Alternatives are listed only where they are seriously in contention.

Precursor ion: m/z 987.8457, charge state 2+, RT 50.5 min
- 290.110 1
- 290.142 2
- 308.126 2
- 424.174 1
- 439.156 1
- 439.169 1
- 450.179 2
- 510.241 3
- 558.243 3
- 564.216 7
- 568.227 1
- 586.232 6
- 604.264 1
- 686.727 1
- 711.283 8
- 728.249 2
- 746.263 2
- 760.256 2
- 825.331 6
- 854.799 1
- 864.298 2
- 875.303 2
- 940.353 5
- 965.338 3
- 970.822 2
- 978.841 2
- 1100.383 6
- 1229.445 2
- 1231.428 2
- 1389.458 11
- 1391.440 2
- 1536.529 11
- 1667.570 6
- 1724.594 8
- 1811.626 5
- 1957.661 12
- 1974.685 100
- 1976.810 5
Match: YSGMFC(cam)EC(cam)DNFNC(cam)DR
Assignment confidence: high, 99%
Modifications: carbamidomethylation on C6, carbamidomethylation on C8 and carbamidomethylation on C13; Elemental formula: C79H111N23O29S4; Calculated mass: 1973.6801 Da; Error: -1.6 ppm; Explained intensity: 85%; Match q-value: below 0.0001
Peak identities:
prec	1974.685
y11	1536.529
y10	1389.458
y5	711.283
y13	1724.594
y4	564.216
b5	586.232
y6	825.331
y8	1100.383
y12	1667.570
y14	1811.626
y7	940.353
prec-H2O²⁺	978.841
b6-H2O	728.249
y9	1229.445
b3	308.126
b6	746.263
b7	875.303
y2	290.142
y3	450.179
y11-NH3²⁺	760.256
b4	439.169
b5-H2O	568.227
y10-NH3²⁺	686.727
b3-H2O	290.110

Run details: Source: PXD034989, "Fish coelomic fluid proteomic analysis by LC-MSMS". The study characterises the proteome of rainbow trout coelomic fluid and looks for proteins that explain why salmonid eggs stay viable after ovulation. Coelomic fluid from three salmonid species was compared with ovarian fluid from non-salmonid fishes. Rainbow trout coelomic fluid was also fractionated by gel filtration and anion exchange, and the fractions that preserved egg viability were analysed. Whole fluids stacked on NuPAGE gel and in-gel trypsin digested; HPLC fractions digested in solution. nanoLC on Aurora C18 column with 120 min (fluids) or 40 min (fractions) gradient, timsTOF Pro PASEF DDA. Peptides were produced with trypsin as the protease. Which instrument? timsTOF Pro.